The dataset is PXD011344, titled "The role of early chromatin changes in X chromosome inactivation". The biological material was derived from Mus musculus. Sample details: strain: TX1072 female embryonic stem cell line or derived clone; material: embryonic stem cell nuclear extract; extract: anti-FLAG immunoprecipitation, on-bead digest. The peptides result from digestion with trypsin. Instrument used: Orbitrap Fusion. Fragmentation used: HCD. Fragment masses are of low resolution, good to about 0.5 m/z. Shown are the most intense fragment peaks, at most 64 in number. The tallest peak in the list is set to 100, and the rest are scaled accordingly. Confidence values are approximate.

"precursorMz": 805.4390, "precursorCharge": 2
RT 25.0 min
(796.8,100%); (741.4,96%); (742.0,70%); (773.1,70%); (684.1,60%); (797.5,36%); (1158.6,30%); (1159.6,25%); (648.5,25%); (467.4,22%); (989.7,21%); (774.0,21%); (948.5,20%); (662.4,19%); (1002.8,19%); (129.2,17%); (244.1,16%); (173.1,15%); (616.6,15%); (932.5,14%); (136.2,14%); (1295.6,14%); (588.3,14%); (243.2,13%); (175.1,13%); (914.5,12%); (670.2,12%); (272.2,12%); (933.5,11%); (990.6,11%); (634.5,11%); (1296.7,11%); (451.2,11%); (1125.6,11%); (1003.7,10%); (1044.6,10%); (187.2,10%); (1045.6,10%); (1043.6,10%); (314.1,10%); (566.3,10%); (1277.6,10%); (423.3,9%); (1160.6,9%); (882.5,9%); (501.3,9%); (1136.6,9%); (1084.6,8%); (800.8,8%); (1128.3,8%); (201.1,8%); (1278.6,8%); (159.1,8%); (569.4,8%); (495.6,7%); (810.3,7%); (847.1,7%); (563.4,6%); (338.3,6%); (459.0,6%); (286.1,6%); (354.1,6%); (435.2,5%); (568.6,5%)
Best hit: SLAYIERDVYRPK (prob. 99%)
PTMs: none | Formula: C73H116N20O21 | Theoretical neutral mass: 1608.8624 Da | Share of listed intensity explained: 36% | Bond coverage: 7 of 12 | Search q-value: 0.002 | From protein: MORC family CW-type zinc finger protein 3 (Morc3, F7BJB9) | Position in protein: 281-293 | Protein's organism: Mus musculus
Peak labels: 129.2 y1-H2O, 136.2 imm Y, 173.1 a2, 201.1 b2, 244.1 y2 or a3, 272.2 b3, 435.2 b4, 467.4 y7++, 563.4 y4, 588.3 y9++, 662.4 y5, 670.2 y10++, 684.1 b11++, 796.8 precursor-H2O++, 948.5 b8, 1044.6 y8-H2O, 1158.6 y9-NH3, 1159.6 y9-NH3 iso1